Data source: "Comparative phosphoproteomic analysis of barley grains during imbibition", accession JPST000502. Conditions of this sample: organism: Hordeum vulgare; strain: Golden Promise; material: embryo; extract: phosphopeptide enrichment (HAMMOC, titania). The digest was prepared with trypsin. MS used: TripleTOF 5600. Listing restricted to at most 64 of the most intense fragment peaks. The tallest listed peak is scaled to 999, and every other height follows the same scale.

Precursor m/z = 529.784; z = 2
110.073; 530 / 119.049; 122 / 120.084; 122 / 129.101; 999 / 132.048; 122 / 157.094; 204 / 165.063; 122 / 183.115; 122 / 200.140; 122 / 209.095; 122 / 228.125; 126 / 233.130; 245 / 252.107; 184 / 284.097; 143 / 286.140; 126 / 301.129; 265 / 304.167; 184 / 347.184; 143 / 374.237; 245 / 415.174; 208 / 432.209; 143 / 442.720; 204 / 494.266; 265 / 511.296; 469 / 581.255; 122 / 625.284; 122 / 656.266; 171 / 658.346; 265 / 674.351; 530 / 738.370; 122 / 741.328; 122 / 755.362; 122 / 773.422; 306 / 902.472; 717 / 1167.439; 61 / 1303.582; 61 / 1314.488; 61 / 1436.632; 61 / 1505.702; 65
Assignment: GVEVYHNLK
ID confidence: firm
Alternative assignments: n/a
Mods: none; Monoisotopic mass: 1057.5556 Da; Matched intensity: 57%; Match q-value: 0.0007; Precursor neutral mass: 1057.553 Da
Annotated peaks: 110.073: H immonium; 129.101: a2; 157.094: b2; 252.107: internal HN; 286.140: b3; 301.129: internal YH; 374.237: y3; 494.266: y4-17; 511.296: y4; 674.351: y5; 773.422: y6; 902.472: y7